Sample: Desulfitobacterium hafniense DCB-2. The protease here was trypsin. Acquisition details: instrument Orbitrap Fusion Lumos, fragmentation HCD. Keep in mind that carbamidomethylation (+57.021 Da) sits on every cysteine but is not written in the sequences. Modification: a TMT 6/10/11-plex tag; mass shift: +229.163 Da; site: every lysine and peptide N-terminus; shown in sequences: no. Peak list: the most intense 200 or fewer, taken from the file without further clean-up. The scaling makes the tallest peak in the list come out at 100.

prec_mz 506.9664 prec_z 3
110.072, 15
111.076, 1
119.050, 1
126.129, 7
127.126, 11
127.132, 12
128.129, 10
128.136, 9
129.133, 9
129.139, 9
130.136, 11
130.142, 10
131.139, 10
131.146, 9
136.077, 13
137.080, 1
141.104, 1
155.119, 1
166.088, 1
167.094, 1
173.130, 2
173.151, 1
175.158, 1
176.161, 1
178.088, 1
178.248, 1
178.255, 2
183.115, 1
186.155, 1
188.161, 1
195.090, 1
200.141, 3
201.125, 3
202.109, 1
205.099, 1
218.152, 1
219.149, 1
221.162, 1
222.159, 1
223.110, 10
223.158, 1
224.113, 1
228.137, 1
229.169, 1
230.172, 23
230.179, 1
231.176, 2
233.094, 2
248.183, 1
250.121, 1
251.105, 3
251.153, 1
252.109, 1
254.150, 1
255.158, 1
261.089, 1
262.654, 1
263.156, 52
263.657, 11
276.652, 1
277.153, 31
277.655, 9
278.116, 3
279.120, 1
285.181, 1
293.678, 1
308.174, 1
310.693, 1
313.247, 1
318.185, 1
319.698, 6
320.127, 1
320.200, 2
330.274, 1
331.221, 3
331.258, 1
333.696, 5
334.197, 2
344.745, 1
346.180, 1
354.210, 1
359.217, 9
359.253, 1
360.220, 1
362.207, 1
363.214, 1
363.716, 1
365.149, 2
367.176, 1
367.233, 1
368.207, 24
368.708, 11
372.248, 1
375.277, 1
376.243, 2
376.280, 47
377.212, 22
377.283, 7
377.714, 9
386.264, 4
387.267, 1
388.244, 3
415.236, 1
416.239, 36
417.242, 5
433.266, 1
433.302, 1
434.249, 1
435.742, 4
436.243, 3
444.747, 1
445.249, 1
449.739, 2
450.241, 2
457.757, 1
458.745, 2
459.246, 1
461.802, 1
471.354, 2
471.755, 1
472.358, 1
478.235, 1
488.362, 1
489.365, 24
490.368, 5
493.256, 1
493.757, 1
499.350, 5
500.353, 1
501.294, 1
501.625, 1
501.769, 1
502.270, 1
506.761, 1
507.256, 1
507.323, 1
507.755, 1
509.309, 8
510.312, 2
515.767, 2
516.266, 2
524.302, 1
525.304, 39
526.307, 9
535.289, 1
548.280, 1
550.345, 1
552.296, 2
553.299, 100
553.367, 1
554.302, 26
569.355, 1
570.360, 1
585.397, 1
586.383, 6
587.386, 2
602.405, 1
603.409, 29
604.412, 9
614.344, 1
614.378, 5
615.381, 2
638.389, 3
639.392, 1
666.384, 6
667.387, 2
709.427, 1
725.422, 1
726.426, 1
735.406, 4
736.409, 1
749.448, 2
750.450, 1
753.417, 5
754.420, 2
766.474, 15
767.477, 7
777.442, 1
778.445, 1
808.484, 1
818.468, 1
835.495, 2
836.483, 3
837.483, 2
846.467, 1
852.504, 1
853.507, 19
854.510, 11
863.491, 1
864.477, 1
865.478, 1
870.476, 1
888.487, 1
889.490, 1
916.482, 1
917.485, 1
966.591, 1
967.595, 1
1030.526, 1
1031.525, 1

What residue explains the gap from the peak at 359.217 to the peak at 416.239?
The interval measures 57.022 and matches glycine (G), residue mass 57.021.

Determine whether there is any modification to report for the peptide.
No modification to report.

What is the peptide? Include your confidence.
1) EGHISYNIK, probability 0.99

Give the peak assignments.
553.299 b3
376.280 y1
525.304 a3
416.239 b2
277.153 b3++
603.409 y3
554.302 b3 M+1
368.207 b5-H2O++
489.365 y2
230.172 whole tag
377.212 b5++
853.507 y5
110.072 imm H
766.474 y4
136.077 imm Y
127.132 reporter
854.510 y5 M+1
368.708 b5-H2O++ M+1
130.136 reporter
127.126 reporter
128.129 reporter
223.110 internal SY-CO
131.139 reporter
130.142 reporter
128.136 reporter
377.714 b5++ M+1
131.146 reporter
129.133 reporter
129.139 reporter
359.217 b1
526.307 a3 M+1
604.412 y3 M+1
277.655 b3++ M+1
126.129 reporter
767.477 y4 M+1
377.283 y1 M+1
666.384 b4
586.383 y3-NH3
333.696 b4++
417.242 b2 M+1
490.368 y2 M+1
753.417 b5
735.406 b5-H2O
836.483 y5-NH3
638.389 a4
331.221 a1
201.125 internal IS
388.244 a2
278.116 internal YN
251.105 internal SY
200.141 internal NI-CO
667.387 b4 M+1
334.197 b4++ M+1
365.149 internal SYN
749.448 y4-NH3
837.483 y5-NH3 M+1
835.495 y5-H2O
449.739 b6-H2O++
587.386 y3-NH3 M+1
471.354 y2-H2O
458.745 b6++
515.767 b7++
516.266 b7++ M+1
450.241 b6-H2O++ M+1
233.094 internal SY-H2O
754.420 b5 M+1
173.130 internal IS-CO
231.176 whole tag M+1
195.090 internal GH
736.409 b5-H2O M+1
1030.526 b7
966.591 y6
1031.525 b7 M+1
459.246 b6++ M+1
639.392 a4 M+1
725.422 a5
167.094 internal GH-CO
359.253 y1-NH3
360.220 b1 M+1
750.450 y4-NH3 M+1
967.595 y6 M+1
137.080 imm Y M+1
224.113 internal SY-CO M+1
183.115 internal IS-H2O
888.487 a6
916.482 b6
251.153 internal HI
111.076 imm H M+1
478.235 internal ISYN
585.397 y3-H2O
501.625 p-NH3+++ M+1
889.490 a6 M+1
535.289 b3-H2O
250.121 internal YN-CO
501.294 p-NH3+++
223.158 internal HI-CO
308.174 internal GHI
726.426 a5 M+1
917.485 b6 M+1
279.120 internal YN M+1
228.137 internal NI
472.358 y2-H2O M+1
252.109 internal SY M+1

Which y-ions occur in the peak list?
y1, y2, y3, y4, y5 and y6.

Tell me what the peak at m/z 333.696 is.
m/z 333.696 is assigned as b4++, that is, the first 4 residues (EGHI), charge 2+.

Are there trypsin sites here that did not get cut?
There are none.

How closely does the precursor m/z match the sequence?
The calculated m/z equals 506.9609; accordingly, the error equals +10.9 ppm.